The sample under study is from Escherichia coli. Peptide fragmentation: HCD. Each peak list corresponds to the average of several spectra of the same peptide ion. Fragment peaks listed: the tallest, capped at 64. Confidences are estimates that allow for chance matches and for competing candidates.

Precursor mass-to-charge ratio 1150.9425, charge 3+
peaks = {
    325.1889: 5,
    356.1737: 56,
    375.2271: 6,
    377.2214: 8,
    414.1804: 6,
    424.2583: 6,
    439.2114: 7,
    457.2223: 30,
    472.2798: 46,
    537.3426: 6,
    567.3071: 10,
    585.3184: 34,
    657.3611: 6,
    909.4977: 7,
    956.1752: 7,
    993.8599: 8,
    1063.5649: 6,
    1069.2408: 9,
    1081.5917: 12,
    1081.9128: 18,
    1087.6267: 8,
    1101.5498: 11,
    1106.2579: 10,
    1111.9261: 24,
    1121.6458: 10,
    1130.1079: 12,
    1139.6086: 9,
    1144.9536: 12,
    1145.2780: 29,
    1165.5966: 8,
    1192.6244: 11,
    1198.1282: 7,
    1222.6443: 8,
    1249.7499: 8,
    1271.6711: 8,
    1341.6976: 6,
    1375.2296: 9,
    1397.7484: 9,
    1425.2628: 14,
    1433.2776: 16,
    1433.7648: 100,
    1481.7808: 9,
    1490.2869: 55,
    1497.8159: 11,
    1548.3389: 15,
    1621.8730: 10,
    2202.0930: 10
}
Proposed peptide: AHFTKPNIVIKPNANSRPTGDTTGYLANPKEV
Estimated probability: 0.90
Modifications: none; Matched intensity: 83%; Backbone bonds with an ion: 11 of 31; Source protein: Anaerobic dimethyl sulfoxide reductase chain B (dmsB, P18776)
Annotated peaks:
325.1889: int PNI
356.1737: b3
375.2271: y3
377.2214: int FTK
424.2583: int PNIV
439.2114: b4-H2O
457.2223: b4
472.2798: y4
537.3426: int PNIVI
567.3071: b5-H2O
585.3184: b5
657.3611: y6
909.4977: b8
1081.5917: y30+++
1081.9128: y30+++ 13C
1101.5498: y21++
1121.6458: b10
1130.1079: b21++
1144.9536: p-H2O+++
1145.2780: p-NH3+++
1165.5966: y22++
1192.6244: y11
1222.6443: b23-NH3++
1249.7499: b11
1271.6711: y24++
1397.7484: b26++
1425.2628: y27-NH3++
1433.7648: y27++
1481.7808: b28-NH3++
1490.2869: b28++
1497.8159: y28++
1548.3389: y29++
1621.8730: y30++
2202.0930: y21